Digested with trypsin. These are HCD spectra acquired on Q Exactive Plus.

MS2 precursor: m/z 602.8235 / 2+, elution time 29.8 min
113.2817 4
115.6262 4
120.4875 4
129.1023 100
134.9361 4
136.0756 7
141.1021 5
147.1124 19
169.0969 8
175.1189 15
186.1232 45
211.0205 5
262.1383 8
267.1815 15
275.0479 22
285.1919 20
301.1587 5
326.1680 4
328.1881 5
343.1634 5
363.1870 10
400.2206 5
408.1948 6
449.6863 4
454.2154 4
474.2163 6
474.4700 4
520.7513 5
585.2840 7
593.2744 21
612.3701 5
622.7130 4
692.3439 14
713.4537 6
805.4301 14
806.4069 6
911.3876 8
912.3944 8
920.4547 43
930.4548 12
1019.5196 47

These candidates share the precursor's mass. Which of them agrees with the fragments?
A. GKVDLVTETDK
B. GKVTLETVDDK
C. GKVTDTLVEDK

The peptide is GKVDLVTETDK (A).

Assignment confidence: 99%
Matched peaks: 147.1124 y1, 262.1383 y2, 363.1870 y3, 593.2744 y5, 692.3439 y6, 805.4301 y7, 920.4547 y8, 1019.5196 y9, 186.1232 b2, 285.1919 b3, 400.2206 b4, 612.3701 b6, 129.1023 y1-H2O, 474.2163 y4-H2O, 169.0969 b2-NH3, 267.1815 b3-H2O, 328.1881 internal-VDL